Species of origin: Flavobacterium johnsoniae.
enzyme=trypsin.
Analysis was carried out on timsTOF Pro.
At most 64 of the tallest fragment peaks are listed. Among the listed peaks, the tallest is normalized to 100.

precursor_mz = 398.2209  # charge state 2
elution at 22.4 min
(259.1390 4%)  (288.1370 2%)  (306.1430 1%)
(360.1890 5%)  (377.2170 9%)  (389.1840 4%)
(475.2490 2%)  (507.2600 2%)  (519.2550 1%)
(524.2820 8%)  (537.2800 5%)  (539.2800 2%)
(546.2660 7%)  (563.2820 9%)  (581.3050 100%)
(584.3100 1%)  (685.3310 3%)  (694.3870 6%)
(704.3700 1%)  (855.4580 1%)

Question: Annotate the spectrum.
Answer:
377.22: y3 +TTR
524.28: y4 +F
581.31: y5 +G
694.39: y6 +I
259.14: y2-NH3
360.19: y3-NH3
507.26: y4-NH3
288.14: int(GFT-H2O)
306.14: int(GFT)

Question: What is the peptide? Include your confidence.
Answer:
1. TIGFTTR, probability 99%